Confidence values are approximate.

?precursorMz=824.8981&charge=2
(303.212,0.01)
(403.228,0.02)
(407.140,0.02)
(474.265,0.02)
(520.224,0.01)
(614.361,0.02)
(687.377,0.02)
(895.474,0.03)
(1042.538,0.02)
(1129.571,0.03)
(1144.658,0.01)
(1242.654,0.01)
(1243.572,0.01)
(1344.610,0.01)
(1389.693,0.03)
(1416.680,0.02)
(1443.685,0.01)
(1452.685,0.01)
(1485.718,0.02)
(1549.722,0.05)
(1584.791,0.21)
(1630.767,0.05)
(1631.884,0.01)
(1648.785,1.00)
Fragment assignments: 403.228 (y4) | 474.265 (y5 +A) | 687.377 (y7 +NV) | 895.474 (y9 +AH) | 1042.538 (y10 +F) | 1129.571 (y11 +S) | 1242.654 (y12 +I) | 1389.693 (y13 +M[Oxidation]) | 1549.722 (y14 +C[Carbamidomethyl]) | 407.140 (b3 +VC[Carbamidomethyl]M[Oxidation]) | 520.224 (b4 +I) | 1485.718 (y14-CH4SO) | 1648.785 (precursor)
Candidate: VC[Carbamidomethyl]M[Oxidation]ISFAHNVAAQGK [near certain]
Modifications: carbamidomethylation on C2 and oxidation on M3
Precursor error: -2.7 ppm
Explained intensity: 77%
Backbone bonds with an ion: 9 of 14
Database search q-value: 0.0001
Protein's organism: Mus musculus
Cleavage: one end was not made by the enzyme
Order taken from the database: A7-H8, N9-V10, A12-K15

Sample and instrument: Species of origin: Mus musculus. The sample: treatment: proximity-dependent biotinylation of Lima1 interactors; extract: anti-biotin antibody enrichment of biotinylated peptides. Proteins were cut into peptides with trypsin. The instrument used was timsTOF Pro. The software merged each recognised isotope cluster into one peak at charge 1.